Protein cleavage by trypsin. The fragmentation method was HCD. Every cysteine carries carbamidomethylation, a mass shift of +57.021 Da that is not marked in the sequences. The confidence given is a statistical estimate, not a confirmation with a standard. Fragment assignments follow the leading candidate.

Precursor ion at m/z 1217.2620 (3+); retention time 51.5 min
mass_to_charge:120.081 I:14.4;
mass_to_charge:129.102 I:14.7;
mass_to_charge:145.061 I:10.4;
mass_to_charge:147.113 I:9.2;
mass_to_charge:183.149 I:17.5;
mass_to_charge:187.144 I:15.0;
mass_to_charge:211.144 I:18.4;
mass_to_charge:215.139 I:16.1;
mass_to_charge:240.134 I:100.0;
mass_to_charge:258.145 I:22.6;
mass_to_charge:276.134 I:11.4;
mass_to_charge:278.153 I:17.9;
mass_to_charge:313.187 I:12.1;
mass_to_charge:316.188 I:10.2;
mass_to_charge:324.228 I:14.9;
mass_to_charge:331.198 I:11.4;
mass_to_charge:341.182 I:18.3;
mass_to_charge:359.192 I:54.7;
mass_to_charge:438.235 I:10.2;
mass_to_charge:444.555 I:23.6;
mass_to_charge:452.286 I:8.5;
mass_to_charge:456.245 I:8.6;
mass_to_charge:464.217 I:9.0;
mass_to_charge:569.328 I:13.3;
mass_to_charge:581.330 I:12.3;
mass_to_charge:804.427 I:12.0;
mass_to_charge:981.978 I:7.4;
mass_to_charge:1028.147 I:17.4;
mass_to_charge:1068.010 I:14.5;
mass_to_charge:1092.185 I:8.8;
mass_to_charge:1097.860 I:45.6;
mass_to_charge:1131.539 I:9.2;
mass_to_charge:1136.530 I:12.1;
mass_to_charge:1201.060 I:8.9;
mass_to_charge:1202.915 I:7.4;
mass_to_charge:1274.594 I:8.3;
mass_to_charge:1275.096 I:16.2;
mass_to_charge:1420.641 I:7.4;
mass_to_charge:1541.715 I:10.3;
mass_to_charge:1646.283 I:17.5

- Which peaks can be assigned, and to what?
  147.113 -> y_1 +K; 278.153 -> y_2 +M; 464.217 -> y_4 +GE; 804.427 -> y_7 +LNL; 981.978 -> y_17 2+; 1068.010 -> y_19 2+ +GD; 1136.530 -> y_20 2+ +H; 1201.060 -> y_21 2+ +E; 1274.594 -> y_22 2+ +F; 1420.641 -> y_24 2+ +EY; 1646.283 -> y_28 2+; 1097.860 -> y_28 3+; 1131.539 -> y_29 3+ +T; 145.061 -> b_1 +(+43.01)-T; 258.145 -> b_2 +L; 359.192 -> b_3 +T; 456.245 -> b_4 +P; 569.328 -> b_5 +I; 129.102 -> y_1-H2O; 240.134 -> b_2-H2O; 341.182 -> b_3-H2O; 438.235 -> b_4-H2O; 331.198 -> a_3; 183.149 -> int PI-CO; 187.144 -> int LT-CO; 211.144 -> int PI; 215.139 -> int LT; 324.228 -> int PII; 452.286 -> int PIIQ; 581.330 -> int PIIQE; 120.081 -> imm. F; 1275.096 -> y_22 2+ iso1

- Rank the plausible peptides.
  (+43.01)-TLTPIIQEYFEHGDTNEVAEMLRDLNLGEMK, probability 99%